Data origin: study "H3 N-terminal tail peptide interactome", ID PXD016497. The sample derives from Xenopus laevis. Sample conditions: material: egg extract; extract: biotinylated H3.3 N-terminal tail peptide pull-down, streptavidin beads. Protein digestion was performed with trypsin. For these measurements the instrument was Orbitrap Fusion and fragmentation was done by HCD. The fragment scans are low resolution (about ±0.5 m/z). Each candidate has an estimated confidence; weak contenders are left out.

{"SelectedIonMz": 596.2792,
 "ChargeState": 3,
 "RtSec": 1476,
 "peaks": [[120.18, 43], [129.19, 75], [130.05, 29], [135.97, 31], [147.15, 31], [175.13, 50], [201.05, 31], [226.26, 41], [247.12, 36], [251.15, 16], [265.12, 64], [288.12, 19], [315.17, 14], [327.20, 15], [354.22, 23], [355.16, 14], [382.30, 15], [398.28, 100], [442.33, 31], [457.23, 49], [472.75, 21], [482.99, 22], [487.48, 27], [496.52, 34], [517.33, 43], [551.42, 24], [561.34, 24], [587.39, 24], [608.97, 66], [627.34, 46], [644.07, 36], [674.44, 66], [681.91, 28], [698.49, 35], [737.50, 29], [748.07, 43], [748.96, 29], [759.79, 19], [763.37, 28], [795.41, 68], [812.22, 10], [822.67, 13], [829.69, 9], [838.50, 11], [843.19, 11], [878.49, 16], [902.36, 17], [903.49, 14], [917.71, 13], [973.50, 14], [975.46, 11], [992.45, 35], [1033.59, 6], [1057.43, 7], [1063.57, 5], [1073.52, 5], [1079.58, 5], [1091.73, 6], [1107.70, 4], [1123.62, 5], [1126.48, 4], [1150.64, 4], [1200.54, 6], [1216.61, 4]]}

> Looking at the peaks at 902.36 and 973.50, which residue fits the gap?
The interval measures 71.14 and matches alanine (A), residue mass 71.04.

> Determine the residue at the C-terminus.
Lysine (K)

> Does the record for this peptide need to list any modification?
Modifications to report: none.

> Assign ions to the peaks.
147.15 is y1, 457.23 is y4, 902.36 is y8, 973.50 is y9, 487.48 is y9++, 551.42 is y10++, 1216.61 is y11, 608.97 is y11++, 674.44 is y12++, 748.07 is y13++, 829.69 is y14++, 129.19 is y1-H2O, 698.49 is y6-H2O, 265.12 is a2, 120.18 is imm(F), 135.97 is imm(Y)

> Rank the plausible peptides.
1. EYFMDQAGEMKPGRK (high)

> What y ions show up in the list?
y1, y4, y8, y9, y10, y11, y12, y13 and y14.